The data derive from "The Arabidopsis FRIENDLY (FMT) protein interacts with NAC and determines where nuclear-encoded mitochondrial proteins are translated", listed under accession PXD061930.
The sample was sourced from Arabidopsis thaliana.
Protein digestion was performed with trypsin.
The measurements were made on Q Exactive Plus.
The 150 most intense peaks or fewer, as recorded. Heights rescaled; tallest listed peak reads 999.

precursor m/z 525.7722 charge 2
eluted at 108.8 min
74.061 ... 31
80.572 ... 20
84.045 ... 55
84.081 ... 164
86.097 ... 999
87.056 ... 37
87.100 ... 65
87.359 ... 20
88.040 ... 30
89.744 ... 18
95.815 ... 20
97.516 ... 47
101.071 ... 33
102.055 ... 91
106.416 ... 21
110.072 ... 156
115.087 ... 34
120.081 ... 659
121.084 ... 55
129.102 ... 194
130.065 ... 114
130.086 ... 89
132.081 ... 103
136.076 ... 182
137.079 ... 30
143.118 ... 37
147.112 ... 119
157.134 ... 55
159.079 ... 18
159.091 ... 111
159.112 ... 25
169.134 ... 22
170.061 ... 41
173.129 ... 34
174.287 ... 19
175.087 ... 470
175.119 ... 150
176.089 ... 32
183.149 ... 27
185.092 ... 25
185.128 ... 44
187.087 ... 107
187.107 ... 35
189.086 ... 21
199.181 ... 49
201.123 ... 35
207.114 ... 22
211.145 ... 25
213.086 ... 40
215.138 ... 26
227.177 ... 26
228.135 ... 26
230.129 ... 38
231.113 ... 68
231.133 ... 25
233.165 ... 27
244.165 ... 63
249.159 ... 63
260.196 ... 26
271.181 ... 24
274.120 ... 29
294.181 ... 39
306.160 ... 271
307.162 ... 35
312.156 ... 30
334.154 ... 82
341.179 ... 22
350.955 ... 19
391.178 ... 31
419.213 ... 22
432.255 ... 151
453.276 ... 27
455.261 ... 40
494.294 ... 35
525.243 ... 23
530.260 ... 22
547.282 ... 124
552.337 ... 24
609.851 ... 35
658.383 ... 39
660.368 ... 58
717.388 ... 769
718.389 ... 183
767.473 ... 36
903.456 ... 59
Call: FWGIDSGIR
Assignment confidence: 99%
Modifications: none | Elemental formula: C49H71N13O13 | Error: +0.4 ppm | Bonds covered: 5 of 8 | Stretches of unproven order: F1-W2, S6-I8
Ion assignments:
175.12: y1
432.26: y4
547.28: y5
660.37: y6
717.39: y7
334.15: b2
391.18: b3
530.26: y5-NH3
306.16: a2
86.10: imm(L/I)
88.04: imm(D)
120.08: imm(F)
159.09: imm(W)
87.10: imm(L/I) iso1
121.08: imm(F) iso1
307.16: a2 iso1
718.39: y7 iso1